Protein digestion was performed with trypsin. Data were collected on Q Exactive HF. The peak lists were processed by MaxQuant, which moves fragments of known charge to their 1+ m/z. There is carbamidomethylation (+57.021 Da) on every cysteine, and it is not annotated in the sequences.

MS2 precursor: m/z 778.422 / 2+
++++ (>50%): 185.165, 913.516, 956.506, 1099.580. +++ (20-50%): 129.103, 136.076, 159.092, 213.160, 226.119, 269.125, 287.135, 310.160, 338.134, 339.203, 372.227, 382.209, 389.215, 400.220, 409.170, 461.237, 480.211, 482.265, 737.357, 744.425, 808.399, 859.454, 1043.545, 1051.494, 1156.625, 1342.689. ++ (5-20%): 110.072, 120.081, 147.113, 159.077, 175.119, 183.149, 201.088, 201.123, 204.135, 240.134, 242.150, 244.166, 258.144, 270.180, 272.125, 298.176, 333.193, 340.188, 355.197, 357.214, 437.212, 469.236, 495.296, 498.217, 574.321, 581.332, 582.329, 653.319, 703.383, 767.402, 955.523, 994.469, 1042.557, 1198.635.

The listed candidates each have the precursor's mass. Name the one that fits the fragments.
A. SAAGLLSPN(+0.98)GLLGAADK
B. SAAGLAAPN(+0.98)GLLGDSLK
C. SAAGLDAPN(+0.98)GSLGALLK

Choice A (SAAGLLSPN(+0.98)GLLGAADK).

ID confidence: confident
Ions assigned: y1-H2O at 129.103, y1 at 147.113, b2 at 159.077, internal-AGL at 242.150, b4-H2O at 269.125, b4 at 287.135, internal-LSP at 298.176, a5 at 372.227, b5-H2O at 382.209, b5 at 400.220, y5 at 461.237, b6-H2O at 495.296, y6 at 574.321, b7-H2O at 582.329, y8 at 744.425, y9 at 859.454, y10 at 956.506, y11 at 1043.545, y12 at 1156.625